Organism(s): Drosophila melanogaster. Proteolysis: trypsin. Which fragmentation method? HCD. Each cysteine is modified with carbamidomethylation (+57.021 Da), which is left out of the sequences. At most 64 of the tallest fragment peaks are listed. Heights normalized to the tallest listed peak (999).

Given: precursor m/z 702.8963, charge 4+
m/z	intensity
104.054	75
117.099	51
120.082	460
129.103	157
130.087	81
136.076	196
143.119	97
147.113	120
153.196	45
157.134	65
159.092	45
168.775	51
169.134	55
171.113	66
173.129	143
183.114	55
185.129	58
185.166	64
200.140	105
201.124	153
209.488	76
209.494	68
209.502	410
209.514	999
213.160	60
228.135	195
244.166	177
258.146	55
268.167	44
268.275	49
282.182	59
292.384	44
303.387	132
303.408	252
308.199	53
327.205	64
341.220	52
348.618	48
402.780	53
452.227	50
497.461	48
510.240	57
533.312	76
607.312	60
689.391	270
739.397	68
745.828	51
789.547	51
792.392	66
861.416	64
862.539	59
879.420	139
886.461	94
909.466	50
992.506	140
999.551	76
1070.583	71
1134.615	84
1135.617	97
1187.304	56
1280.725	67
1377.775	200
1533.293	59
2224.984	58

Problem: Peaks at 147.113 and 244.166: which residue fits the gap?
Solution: Subtraction gives 97.053, which matches the residue mass of proline (P) (97.053).

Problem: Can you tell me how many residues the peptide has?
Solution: Peptide length = 25 residues.

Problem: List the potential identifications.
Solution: SLDKYQGSILNLVPPIALFMINHPK (confident)

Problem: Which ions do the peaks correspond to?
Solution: 104.054 immonium M | 120.082 immonium F | 129.103 y1-H2O | 130.087 y1-NH3 | 136.076 immonium Y | 147.113 y1 | 173.129 a2 | 183.114 b2-H2O | 201.124 b2 | 244.166 y2 | 258.146 internal GSI | 282.182 internal PIA | 308.199 internal PPI | 327.205 internal NLV | 341.220 internal ILN | 607.312 b5 | 689.391 y12^2+ | 739.397 y6 | 792.392 b7 | 861.416 b8-H2O | 879.420 b8 | 886.461 y7 | 992.506 b9 | 999.551 y8 | 1070.583 y9 | 1280.725 y11 | 1377.775 y12

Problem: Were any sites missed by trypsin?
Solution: Yes: after K4 (1 in all).